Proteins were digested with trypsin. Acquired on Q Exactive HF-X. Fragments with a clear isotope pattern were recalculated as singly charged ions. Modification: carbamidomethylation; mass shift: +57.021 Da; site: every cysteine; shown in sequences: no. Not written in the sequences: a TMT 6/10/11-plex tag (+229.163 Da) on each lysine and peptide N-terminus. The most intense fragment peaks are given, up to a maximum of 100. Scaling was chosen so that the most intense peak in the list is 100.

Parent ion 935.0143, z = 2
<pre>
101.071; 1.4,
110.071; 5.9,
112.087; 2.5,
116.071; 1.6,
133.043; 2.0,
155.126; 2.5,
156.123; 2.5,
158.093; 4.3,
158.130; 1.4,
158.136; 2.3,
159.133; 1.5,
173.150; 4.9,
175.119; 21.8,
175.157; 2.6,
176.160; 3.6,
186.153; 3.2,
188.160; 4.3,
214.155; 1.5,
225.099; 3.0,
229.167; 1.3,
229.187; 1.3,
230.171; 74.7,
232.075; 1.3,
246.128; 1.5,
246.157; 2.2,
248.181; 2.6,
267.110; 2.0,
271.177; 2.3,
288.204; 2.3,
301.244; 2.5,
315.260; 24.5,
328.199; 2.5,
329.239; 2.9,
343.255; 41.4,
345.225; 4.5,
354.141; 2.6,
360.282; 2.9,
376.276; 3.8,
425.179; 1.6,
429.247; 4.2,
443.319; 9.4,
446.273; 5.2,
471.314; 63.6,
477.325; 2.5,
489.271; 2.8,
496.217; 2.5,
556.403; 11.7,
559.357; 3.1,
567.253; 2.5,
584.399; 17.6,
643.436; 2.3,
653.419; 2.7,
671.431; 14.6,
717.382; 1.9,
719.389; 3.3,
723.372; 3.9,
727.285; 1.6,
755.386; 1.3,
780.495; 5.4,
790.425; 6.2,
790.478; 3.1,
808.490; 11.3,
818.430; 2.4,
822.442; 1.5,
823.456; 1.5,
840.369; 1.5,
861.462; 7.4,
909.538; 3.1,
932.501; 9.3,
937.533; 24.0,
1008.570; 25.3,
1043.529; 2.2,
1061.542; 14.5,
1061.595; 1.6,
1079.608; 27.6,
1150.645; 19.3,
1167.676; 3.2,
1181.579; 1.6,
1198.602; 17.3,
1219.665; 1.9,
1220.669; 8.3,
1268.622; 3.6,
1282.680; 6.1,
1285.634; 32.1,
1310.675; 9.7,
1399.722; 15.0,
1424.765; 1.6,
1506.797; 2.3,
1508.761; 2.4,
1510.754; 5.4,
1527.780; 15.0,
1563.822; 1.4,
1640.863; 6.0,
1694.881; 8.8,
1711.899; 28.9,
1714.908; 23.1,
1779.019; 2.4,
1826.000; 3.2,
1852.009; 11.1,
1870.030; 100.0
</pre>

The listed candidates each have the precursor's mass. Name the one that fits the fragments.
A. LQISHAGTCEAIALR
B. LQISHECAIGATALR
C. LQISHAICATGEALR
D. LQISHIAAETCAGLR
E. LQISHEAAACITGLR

Result: E, LQISHEAAACITGLR. b and y ion matches: 11 for A, 13 for B, 12 for C, 12 for D and 22 for E.

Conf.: 0.99
Identified fragments: intact tag = 230.171 | b2 = 471.314 | b1 = 343.255 | y12 = 1285.634 | b8 = 1079.608 | b7 = 1008.570 | a1 = 315.260 | b6 = 937.533 | y1 = 175.119 | b9 = 1150.645 | b3 = 584.399 | y11 = 1198.602 | b4 = 671.431 | y10 = 1061.542 | a3 = 556.403 | b5 = 808.490 | b10 = 1310.675 | a2 = 443.319 | y9 = 932.501 | y8 = 861.462 | y7 = 790.425 | a10 = 1282.680 | imm H = 110.071 | a5 = 780.495 | y4 = 446.273 | y3 = 345.225 | y1-17 = 158.093 | y4-17 = 429.247 | y6 = 719.389 | b5-18 = 790.478 | y5 = 559.357 | a6 = 909.538 | internal SH = 225.099 | b4-18 = 653.419 | internal SHE = 354.141 | y3-17 = 328.199 | imm R-17 = 112.087 | y14-18 = 1508.761 | b12-18 = 1506.797 | a4 = 643.436 | y2 = 288.204 | y2-17 = 271.177 | y10-18 = 1043.529 | internal HE = 267.110 | imm C(cam) = 133.043 | internal SHEA = 425.179 | y11-17 = 1181.579 | b8-18 = 1061.595 | imm Q = 101.071 | b13-18 = 1563.822 | y14-17^2+ = 755.386 | internal AC = 232.075